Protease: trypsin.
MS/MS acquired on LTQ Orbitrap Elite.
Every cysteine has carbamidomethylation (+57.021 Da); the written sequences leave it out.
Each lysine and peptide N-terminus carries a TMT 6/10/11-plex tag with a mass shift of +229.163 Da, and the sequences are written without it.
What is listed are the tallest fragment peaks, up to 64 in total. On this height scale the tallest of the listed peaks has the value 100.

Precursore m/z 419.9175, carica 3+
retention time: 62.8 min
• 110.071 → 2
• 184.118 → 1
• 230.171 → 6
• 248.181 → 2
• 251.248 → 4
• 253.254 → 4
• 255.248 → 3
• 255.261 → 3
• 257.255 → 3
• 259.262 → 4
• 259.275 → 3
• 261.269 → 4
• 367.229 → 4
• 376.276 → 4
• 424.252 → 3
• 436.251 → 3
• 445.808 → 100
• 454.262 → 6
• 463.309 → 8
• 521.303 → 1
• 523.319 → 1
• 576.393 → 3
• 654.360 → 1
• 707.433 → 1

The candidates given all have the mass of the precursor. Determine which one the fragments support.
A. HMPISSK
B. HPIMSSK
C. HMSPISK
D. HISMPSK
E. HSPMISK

E: HSPMISK. Ion matches (b and y): 4 for A, 4 for B, 5 for C, 4 for D and 7 for E.

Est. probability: 0.99
Peak identities: 376.276 -> y1 | 463.309 -> y2 | 576.393 -> y3 | 707.433 -> y4 | 367.229 -> b1 | 184.118 -> b1²⁺ | 454.262 -> b2 | 436.251 -> b2-H2O | 523.319 -> a3 | 110.071 -> imm. H | 230.171 -> intact tag